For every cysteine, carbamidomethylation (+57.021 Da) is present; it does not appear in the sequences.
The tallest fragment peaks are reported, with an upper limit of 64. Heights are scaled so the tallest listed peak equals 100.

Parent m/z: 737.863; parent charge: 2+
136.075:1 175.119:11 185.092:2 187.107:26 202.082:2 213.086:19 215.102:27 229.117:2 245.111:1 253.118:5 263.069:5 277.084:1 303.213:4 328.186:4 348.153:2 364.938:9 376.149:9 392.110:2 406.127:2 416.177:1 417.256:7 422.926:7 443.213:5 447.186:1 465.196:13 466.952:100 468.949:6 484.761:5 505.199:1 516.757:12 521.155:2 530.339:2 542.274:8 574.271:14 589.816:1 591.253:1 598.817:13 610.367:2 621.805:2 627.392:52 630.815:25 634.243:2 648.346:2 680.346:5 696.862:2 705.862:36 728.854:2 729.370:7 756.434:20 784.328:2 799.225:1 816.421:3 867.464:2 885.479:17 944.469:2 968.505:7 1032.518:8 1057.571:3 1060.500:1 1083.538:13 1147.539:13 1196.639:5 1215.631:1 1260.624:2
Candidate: DVLDM(+15.99)EEPINKR - 0.99
Modified residues: oxidation on M5 | Formula: C61H103N17O23S | Calculated monoisotopic mass: 1473.7133 Da | Source protein: Cell division cycle protein 16 homolog (CDC16, Q13042) | Position in protein: 91-102 | Neutral mass: 1473.711 Da | Residues whose order the peaks leave open: none
Assigned peaks:
136.075 1 none
175.119 11 y1
185.092 2 none
187.107 26 a2
202.082 2 none
213.086 19 none
215.102 27 b2
229.117 2 internal LD
245.111 1 none
253.118 5 none
263.069 5 internal DM(+15.99)
277.084 1 internal M(+15.99)E
303.213 4 y2
328.186 4 b3
348.153 2 none
364.938 9 none
376.149 9 none
392.110 2 internal DM(+15.99)E
406.127 2 internal M(+15.99)EE
416.177 1 none
417.256 7 y3
422.926 7 none
443.213 5 b4
447.186 1 none
465.196 13 none
466.952 100 none
468.949 6 none
484.761 5 y8-CH4SO^2
505.199 1 internal LDM(+15.99)E
516.757 12 y8^2
521.155 2 internal DM(+15.99)EE
530.339 2 y4
542.274 8 y9-CH4SO^2
574.271 14 y9^2
589.816 1 none
591.253 1 none
598.817 13 y10-CH4SO^2
610.367 2 y5-NH3
621.805 2 y10-H2O^2
627.392 52 y5
630.815 25 y10^2
634.243 2 none
648.346 2 y11-CH4SO^2
680.346 5 y11^2
696.862 2 none
705.862 36 precursor-CH4SO^2
728.854 2 precursor-H2O^2
729.370 7 none
756.434 20 y6
784.328 2 none
799.225 1 none
816.421 3 none
867.464 2 y7-H2O
885.479 17 y7
944.469 2 none
968.505 7 none
1032.518 8 y8
1057.571 3 none
1060.500 1 none
1083.538 13 y9-CH4SO
1147.539 13 y9
1196.639 5 none
1215.631 1 none
1260.624 2 y10

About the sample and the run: The analysed material came from Homo sapiens. The fragmentation method was HCD.